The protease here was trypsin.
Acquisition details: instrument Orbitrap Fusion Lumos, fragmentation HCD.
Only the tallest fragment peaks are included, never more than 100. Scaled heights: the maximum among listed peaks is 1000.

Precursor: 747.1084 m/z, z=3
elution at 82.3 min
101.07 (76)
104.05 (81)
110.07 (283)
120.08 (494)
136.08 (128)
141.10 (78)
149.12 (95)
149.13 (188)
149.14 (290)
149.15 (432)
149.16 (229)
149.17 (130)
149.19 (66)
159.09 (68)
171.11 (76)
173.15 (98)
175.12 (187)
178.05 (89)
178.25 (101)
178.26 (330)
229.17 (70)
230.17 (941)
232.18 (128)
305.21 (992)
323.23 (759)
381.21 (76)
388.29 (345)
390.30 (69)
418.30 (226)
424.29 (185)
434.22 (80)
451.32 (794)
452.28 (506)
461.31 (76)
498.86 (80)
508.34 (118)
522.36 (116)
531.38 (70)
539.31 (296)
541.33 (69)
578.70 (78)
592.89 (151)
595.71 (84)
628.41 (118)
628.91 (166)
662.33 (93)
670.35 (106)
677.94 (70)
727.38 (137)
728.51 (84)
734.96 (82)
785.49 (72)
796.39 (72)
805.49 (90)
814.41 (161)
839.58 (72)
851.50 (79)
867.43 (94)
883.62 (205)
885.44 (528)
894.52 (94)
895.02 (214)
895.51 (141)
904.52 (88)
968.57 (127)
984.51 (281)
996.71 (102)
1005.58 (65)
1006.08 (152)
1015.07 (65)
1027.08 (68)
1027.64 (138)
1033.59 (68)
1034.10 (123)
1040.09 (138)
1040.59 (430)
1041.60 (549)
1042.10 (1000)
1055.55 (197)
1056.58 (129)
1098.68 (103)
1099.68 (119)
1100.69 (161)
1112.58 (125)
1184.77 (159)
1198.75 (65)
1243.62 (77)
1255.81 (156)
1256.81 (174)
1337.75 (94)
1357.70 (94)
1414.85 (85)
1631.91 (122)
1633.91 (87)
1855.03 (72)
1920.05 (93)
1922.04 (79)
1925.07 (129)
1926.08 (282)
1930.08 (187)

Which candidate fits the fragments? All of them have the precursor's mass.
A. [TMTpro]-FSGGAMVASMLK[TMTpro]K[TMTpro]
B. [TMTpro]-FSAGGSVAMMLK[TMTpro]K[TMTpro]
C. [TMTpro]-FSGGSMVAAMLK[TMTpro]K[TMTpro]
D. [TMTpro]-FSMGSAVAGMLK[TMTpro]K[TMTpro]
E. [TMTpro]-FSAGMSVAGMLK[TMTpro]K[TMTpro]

Select D ([TMTpro]-FSMGSAVAGMLK[TMTpro]K[TMTpro]). The b and y ions that match come to 10 for A, 10 for B, 10 for C, 21 for D and 18 for E.

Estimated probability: 99%
Peak annotations:
immonium M	104.05
immonium F	120.08
whole tag	305.21
a1	424.29
y1	451.32
b1	452.28
y3++	498.86
b2	539.31
y5++	592.89
y6++	628.41
y6++ iso1	628.91
b3	670.35
y7++	677.94
b4	727.38
y10++	785.49
b5-H2O	796.39
b5	814.41
b6-H2O	867.43
y2	883.62
b6	885.44
y12++	894.52
b7	984.51
y3	996.71
b8	1055.55
b9	1112.58
y5	1184.77
b10	1243.62
y6	1255.81
y6 iso1	1256.81